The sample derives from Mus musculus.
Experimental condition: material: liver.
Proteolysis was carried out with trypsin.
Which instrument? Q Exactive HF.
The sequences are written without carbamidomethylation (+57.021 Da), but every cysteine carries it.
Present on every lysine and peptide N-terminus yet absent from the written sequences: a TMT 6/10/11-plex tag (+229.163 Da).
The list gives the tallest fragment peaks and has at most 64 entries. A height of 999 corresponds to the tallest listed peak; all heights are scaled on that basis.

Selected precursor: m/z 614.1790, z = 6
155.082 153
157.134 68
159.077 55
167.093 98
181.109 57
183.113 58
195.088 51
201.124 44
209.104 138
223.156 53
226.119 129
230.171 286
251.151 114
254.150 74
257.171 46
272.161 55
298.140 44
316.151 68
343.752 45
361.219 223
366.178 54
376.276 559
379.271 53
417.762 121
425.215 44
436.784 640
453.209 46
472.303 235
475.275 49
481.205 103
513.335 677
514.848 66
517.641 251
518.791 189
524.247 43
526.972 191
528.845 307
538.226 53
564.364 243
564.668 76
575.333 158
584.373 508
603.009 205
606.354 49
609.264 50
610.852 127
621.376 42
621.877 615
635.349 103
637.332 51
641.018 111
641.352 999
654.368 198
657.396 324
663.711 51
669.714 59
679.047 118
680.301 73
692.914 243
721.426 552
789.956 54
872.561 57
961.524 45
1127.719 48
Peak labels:
mz,ion
155.08,int PG
159.08,int SA
167.09,int GH-CO
181.11,int HA-CO
183.11,int LS-H2O
195.09,int GH
201.12,int LS
209.10,int HA
223.16,int HL-CO
226.12,int PGA
230.17,cleaved tag
251.15,int HL
254.15,int ALS-H2O
257.17,y_2 2+
272.16,int ALS
298.14,int LSD-H2O
316.15,int LSD
343.75,b_2 2+
361.22,y_4 2+
366.18,int HLD
376.28,y_1
379.27,b_3 2+
417.76,y_5 2+
436.78,b_4 2+
453.21,int SDLH
472.30,b_5 2+
475.28,y_6 2+
481.21,int HLDD
513.34,y_2
518.79,y_7 2+
526.97,b_12 3+
528.85,b_6 2+
564.36,b_7 2+
564.67,b_13 3+
575.33,y_8 2+
584.37,y_3
603.01,b_14 3+
610.85,y_9 2+
621.88,b_8 2+
641.35,b_15 3+
654.37,y_10 2+
657.40,b_9 2+
679.05,b_16 3+
692.91,b_10 2+
721.43,y_4
789.96,b_12 2+
872.56,b_4
961.52,b_15 2+
1127.72,b_7
Interpretation: KVADALAN(+0.98)AAGHLDDLPGALSALSDLHAHK, probability 98%
Modifications: deamidation on N8 | Formula: C154[13C]12H270N41[15N]3O49 | Calculated monoisotopic mass: 3679.0302 Da | Error: +0.0 ppm | Bond coverage: 24 of 29 | Measured neutral mass: 3679.030 Da